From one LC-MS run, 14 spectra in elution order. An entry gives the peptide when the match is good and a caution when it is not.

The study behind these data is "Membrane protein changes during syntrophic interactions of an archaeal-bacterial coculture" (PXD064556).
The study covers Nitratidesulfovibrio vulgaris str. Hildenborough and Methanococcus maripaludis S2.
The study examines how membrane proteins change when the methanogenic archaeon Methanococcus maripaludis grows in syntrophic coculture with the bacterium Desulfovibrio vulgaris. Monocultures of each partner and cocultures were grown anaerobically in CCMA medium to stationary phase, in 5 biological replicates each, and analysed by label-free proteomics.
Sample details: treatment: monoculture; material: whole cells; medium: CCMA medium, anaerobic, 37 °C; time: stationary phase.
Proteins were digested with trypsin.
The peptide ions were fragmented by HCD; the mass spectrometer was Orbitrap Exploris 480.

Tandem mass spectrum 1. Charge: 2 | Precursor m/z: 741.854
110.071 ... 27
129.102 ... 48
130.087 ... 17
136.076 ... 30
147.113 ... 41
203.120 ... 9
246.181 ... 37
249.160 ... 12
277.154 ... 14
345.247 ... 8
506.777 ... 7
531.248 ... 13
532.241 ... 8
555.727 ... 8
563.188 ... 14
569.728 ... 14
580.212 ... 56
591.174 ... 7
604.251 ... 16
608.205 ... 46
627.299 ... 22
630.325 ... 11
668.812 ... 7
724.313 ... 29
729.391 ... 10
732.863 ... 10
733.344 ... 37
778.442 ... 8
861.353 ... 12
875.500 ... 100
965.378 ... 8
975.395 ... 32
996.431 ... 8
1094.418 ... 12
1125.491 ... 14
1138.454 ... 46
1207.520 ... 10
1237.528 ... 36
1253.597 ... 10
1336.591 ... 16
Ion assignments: 110.07 imm H; 129.10 y1-H2O; 130.09 y1-NH3; 136.08 imm Y; 147.11 y1; 246.18 y2; 345.25 y3; 506.78 y9++; 569.73 b11++; 580.21 a6; 591.17 b6-NH3; 608.21 b6; 630.33 int. PGVNYV; 668.81 b13++; 733.34 prec-NH3++; 778.44 y7; 861.35 b9; 875.50 y8; 975.40 b10; 1138.45 b11; 1237.53 b12; 1336.59 b13
Top hit: N(-nh3)GSDNHPGVNYVVK
Confidence: 35%
Also possible: NGSDN(-nh3)HPGVNYVVK, probability 35%

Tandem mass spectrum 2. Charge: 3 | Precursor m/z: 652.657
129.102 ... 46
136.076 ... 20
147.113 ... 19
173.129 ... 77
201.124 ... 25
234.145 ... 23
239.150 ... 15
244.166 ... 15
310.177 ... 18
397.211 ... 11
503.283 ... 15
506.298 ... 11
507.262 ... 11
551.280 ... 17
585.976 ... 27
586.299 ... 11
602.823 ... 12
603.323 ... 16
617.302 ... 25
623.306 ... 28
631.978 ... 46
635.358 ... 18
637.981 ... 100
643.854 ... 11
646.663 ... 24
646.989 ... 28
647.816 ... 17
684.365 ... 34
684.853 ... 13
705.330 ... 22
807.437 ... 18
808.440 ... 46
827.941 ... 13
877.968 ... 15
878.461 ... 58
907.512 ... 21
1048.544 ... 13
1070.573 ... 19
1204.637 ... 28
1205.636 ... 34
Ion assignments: 129.10 y1-H2O; 147.11 y1; 244.17 y2; 503.28 y5; 646.66 prec-H2O+++; 646.99 prec-NH3+++; 684.37 b6
Top hit: IGRIEDATPIPHDGTTPK, carrying a calcium ion in place of two protons (+37.947 Da) at an undetermined site
Confidence: 40%
Also possible: none

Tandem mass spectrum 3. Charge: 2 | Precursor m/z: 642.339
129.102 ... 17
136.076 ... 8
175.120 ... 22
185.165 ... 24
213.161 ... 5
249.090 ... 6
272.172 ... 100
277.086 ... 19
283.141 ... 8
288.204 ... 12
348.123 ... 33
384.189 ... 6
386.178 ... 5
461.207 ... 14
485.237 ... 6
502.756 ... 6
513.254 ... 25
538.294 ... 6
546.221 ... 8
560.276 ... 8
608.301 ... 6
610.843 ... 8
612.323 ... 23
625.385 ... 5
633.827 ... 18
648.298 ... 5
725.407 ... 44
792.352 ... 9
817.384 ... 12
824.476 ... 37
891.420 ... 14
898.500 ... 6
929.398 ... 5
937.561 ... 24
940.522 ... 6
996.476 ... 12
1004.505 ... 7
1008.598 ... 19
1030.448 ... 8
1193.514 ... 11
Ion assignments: 175.12 y1; 288.20 y2; 386.18 b3; 633.83 prec-NH3++; 898.50 y8; 996.48 b9
Top hit: RNDEAAPLELR
Confidence: 45%
Also possible: none

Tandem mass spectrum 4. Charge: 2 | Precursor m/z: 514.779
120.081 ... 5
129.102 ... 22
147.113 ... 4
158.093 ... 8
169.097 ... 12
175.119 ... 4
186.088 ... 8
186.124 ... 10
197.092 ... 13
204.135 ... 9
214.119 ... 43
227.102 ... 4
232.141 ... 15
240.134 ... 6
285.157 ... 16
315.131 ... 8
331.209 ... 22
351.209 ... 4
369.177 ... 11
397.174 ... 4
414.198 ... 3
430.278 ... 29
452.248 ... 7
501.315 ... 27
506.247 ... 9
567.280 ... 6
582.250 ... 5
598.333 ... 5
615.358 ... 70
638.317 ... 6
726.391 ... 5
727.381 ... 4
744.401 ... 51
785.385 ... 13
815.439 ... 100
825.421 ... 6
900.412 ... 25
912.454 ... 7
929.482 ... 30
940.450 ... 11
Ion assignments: 158.09 y1-NH3; 175.12 y1; 186.09 int. NA; 186.12 a2; 197.09 b2-NH3; 214.12 b2; 232.14 y2; 285.16 b3; 315.13 int. NAE; 331.21 y3; 397.17 b4-NH3; 414.20 b4; 430.28 y4; 501.32 y5; 582.25 b6-NH3; 598.33 y6-NH3; 615.36 y6; 726.39 y7-H2O; 727.38 y7-NH3; 744.40 y7; 815.44 y8; 912.45 y9-NH3; 929.48 y9
Top hit: VNAENAVVGR
Confidence: 99%
Also possible: none
Calculated monoisotopic mass: 1027.5411 Da | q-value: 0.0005 | Protein match: Large ribosomal subunit protein uL13 (rpl13, Q6LXM6) | Organism: Methanococcus maripaludis

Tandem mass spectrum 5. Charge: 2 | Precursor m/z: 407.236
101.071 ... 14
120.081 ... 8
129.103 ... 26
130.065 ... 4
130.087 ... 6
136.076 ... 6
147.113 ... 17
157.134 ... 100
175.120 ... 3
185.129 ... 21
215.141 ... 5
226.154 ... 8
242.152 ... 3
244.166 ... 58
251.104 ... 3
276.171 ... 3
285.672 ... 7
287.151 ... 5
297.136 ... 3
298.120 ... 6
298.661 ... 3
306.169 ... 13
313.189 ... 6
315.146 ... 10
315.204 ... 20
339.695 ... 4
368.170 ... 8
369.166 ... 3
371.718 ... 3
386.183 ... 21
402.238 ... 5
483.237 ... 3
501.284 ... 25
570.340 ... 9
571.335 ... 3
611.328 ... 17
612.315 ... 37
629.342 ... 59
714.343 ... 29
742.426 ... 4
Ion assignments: 101.07 imm Q; 129.10 y1-H2O; 130.09 y1-NH3; 147.11 y1; 157.13 a2; 185.13 b2; 226.15 y2-H2O; 242.15 int. IQ; 244.17 y2; 287.15 int. QW-CO; 313.19 b3; 315.15 int. QW; 315.20 y3; 371.72 y6++; 386.18 int. QWA; 483.24 int. QWAP; 501.28 y4; 612.32 y5-NH3; 629.34 y5; 742.43 y6
Top hit: AIQWAPK
Confidence: 99%
Also possible: none
Calculated monoisotopic mass: 812.4545 Da | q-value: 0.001 | Protein match: Transcription termination factor FttA (fttA, Q6LZD5) | Organism: Methanococcus maripaludis

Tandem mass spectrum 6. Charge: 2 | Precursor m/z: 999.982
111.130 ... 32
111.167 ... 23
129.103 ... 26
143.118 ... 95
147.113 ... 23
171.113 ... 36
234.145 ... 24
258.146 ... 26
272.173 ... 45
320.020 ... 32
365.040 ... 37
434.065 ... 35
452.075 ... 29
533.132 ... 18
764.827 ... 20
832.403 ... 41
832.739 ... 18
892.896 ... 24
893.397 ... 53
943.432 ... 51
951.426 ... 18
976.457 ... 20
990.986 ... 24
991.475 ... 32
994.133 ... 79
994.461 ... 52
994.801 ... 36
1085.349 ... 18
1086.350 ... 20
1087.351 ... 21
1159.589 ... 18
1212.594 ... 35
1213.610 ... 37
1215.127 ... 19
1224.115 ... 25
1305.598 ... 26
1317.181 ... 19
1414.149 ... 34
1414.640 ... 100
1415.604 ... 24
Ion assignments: 129.10 y1-H2O; 147.11 y1; 234.15 y2
Top hit: AFQESNEKTMNLEELSK selected as M+1
Confidence: 40%
Also possible: none

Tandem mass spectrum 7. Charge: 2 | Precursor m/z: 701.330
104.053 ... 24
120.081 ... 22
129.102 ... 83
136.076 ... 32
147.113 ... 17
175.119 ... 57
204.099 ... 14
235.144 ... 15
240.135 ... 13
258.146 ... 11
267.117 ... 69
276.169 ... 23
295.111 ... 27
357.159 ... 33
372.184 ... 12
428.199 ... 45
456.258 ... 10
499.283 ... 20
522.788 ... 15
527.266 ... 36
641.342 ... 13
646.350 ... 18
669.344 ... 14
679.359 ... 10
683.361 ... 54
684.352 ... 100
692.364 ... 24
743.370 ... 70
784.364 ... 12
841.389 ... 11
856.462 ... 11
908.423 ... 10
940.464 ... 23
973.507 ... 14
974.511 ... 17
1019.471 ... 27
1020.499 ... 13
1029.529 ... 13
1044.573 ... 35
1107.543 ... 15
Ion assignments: 104.05 imm M; 120.08 imm F; 136.08 imm Y; 204.10 y2; 267.12 a2; 295.11 b2; 669.34 b5; 784.36 b6; 841.39 b7; 940.46 b8; 1107.54 y11
Top hit: MYFKVDGVSGNNA
Confidence: 90%
Also possible: none
Calculated monoisotopic mass: 1400.6395 Da | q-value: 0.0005 | Protein match: Small ribosomal subunit protein eS1 (rps3ae, Q6LZG0) | Organism: Methanococcus maripaludis

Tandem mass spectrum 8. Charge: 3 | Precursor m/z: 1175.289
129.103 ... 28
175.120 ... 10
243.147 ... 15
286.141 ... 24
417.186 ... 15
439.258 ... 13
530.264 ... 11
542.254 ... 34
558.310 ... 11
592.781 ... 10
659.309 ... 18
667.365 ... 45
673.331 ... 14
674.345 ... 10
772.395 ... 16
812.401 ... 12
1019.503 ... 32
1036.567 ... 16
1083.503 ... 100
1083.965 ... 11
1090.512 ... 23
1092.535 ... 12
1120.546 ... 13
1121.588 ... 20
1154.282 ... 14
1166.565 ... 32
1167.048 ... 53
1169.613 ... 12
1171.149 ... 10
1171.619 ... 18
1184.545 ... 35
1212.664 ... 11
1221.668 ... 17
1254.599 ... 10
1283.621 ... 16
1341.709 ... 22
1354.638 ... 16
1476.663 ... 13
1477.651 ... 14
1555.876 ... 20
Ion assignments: 175.12 y1; 286.14 b3; 417.19 b4; 439.26 int. PLID; 530.26 b5; 542.25 y11++; 592.78 y12++; 659.31 b6; 667.37 y7; 772.40 b7; 1019.50 y20-NH3++; 1083.50 y11; 1120.55 y12-CH4SO; 1169.61 prec-NH3+++; 1171.62 b11; 1184.55 y12; 1212.66 b23-NH3++; 1283.62 y13; 1341.71 b13; 1354.64 y14
Top hit: DIGMLELAEKAGIKYPLIDVAVTPM(ox)GN(deam)GAGHAVR
Confidence: 75%
Also possible: DIGMLELAEKAGIKYPLIDVAVTP(ox)MGN(deam)GAGHAVR, probability 15%
Protein match: Tetrahydromethanopterin S-methyltransferase subunit H (mtrH, Q6LWY7) | Organism: Methanococcus maripaludis

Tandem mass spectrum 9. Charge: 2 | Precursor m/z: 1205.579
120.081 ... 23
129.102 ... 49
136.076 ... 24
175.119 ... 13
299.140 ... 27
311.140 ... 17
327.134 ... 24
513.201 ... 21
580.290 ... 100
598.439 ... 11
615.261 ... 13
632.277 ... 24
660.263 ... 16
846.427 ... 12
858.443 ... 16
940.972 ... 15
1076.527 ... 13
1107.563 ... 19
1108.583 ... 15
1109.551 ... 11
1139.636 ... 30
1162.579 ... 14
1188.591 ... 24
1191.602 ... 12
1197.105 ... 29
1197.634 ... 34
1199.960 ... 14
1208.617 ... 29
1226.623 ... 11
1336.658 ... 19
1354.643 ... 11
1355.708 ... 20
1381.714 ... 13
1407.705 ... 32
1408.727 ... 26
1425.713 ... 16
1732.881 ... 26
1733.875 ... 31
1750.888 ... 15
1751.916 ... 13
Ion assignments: 120.08 imm F; 136.08 imm Y; 175.12 y1; 299.14 a2; 311.14 int. FY; 327.13 b2; 513.20 b4; 580.29 y4-H2O; 632.28 a5; 660.26 b5; 940.97 y16-NH3++; 1107.56 y9-H2O; 1208.62 y10-H2O; 1226.62 y10; 1336.66 y11-H2O; 1407.71 y12-H2O; 1425.71 y12; 1732.88 y15-H2O; 1733.88 y15-NH3; 1750.89 y15
Top hit: YYADFPDIAQTATNQIP(ox)FYR
Confidence: 35%
Also possible: none

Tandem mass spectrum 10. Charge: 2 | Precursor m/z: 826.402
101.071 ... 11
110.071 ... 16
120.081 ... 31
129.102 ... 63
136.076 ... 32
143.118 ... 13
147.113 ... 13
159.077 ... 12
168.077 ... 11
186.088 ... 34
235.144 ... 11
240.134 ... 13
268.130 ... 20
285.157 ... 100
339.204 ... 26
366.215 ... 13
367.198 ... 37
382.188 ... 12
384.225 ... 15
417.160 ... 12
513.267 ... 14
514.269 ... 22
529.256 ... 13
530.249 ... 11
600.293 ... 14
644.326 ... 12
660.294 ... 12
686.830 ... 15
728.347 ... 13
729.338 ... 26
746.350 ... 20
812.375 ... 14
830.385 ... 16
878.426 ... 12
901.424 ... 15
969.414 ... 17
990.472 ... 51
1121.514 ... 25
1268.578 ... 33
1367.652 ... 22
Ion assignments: 101.07 a1; 110.07 imm H; 120.08 imm F; 168.08 b2-H2O; 186.09 b2; 268.13 b3-NH3; 285.16 b3; 366.22 b4-H2O; 367.20 b4-NH3; 382.19 int. PFH; 384.23 b4; 514.27 b5-NH3; 529.26 int. PFHF; 600.29 int. PFHFA; 644.33 b6-H2O; 686.83 b12-H2O++; 728.35 y7-H2O; 729.34 int. PFHFAE; 746.35 y7; 990.47 y9; 1121.51 y10; 1268.58 y11; 1367.65 y12
Top hit: QGVVFMPFHFAETAA
Confidence: 90%
Also possible: none
Calculated monoisotopic mass: 1650.7864 Da | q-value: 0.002 | Protein match: F420-dependent formate dehydrogenase 1 subunit alpha (fdhA1, Q6LXQ1) | Organism: Methanococcus maripaludis

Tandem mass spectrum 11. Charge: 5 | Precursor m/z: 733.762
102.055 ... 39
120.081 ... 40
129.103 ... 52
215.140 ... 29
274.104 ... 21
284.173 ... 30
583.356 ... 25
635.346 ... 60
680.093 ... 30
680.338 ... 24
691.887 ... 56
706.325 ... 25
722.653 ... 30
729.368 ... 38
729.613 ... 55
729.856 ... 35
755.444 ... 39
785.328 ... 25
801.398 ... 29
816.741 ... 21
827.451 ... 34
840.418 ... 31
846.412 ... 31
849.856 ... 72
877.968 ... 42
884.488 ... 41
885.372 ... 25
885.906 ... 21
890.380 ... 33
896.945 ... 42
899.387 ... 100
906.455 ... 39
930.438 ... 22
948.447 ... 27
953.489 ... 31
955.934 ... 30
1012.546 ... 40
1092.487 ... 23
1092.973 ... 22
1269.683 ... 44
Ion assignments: 102.06 a1; 120.08 imm F; 129.10 y1-H2O; 215.14 a2; 274.10 int. TGD; 284.17 y2; 583.36 y5; 635.35 y12++; 680.34 b12++; 691.89 y13++; 755.44 y7; 785.33 b14++; 801.40 b6-H2O; 816.74 y24+++; 827.45 y16++; 840.42 y25+++; 849.86 b15++; 877.97 y17++; 884.49 y8; 890.38 b16-H2O++; 899.39 b16++; 906.46 y27+++; 930.44 b7-H2O; 948.45 b7; 955.93 b17++; 1012.55 y9; 1092.49 b20++; 1269.68 y12
Top hit: EIKWDFEPTAAAGDEVITGDVIGTVQETASIVHK and a calcium ion in place of two protons (+37.947 Da), position not fixed by the fragments
Confidence: 90%
Also possible: none
Protein match: A-type ATP synthase subunit A (atpA, Q6LYE7) | Organism: Methanococcus maripaludis

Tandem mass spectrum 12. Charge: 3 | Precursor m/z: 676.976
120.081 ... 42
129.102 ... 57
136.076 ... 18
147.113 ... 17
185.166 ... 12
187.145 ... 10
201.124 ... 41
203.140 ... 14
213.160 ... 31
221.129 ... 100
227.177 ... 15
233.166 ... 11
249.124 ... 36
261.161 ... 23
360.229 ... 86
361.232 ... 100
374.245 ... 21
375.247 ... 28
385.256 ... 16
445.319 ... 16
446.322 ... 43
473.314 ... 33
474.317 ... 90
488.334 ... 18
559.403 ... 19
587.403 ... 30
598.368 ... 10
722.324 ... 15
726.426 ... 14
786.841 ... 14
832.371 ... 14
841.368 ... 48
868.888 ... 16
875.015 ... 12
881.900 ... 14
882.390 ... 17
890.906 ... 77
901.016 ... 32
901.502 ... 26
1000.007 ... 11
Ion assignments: none
Top hit: none found

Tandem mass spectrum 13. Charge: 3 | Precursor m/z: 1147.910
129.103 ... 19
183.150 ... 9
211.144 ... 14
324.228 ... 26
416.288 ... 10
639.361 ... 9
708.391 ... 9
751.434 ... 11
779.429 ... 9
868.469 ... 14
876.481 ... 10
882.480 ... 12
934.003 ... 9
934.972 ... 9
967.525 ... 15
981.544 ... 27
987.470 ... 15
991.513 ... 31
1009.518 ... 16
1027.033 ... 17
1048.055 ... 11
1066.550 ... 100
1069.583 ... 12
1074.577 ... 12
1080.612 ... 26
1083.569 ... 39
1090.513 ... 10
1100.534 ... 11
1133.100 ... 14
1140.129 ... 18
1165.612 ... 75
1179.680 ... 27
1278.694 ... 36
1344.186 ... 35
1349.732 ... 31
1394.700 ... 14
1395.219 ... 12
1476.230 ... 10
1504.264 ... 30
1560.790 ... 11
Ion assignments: 639.36 y5; 1344.19 y24++; 1394.70 y25++; 1476.23 y26++
Top hit: GDFGLYTPANIIHASDSLESAEREIDLFFGR selected as M+1
Confidence: 60%
Also possible: none

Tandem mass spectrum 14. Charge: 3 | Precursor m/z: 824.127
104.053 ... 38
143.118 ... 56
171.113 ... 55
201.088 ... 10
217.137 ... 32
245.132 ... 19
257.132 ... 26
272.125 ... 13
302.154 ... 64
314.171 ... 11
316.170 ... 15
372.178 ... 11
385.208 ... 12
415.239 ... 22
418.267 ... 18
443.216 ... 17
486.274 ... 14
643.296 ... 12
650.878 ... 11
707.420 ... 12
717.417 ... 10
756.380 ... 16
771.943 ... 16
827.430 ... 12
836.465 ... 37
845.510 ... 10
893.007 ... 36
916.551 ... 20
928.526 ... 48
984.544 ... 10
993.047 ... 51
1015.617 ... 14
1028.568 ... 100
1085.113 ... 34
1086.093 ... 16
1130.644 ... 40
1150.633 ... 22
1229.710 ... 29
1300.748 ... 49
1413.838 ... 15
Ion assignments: 104.05 imm M; 143.12 a2; 171.11 b2; 201.09 int. AE; 217.14 int. ML-CO; 245.13 int. ML; 272.13 int. AEA; 302.15 b3; 314.17 int. LAE; 316.17 int. MLA; 372.18 int. LEE; 385.21 int. LAEA; 415.24 b4; 418.27 y4; 443.22 int. EALE; 486.27 b5; 650.88 y13++; 707.42 y14++; 717.42 y7; 771.94 y15++; 836.47 y16++; 845.51 y8; 893.01 y17++; 916.55 y9; 928.53 y18++; 993.05 y19++; 1015.62 y10; 1028.57 y20++; 1085.11 y21++; 1130.64 y11; 1150.63 y22++; 1229.71 y12; 1300.75 y13; 1413.84 y14
Top hit: AVMLAEALEEIAVDVAKEAVSLAK
Confidence: 99%
Also possible: none
Calculated monoisotopic mass: 2469.3400 Da | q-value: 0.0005 | Protein match: Archaeal histone B (HMmB, Q6LXK3) | Organism: Methanococcus maripaludis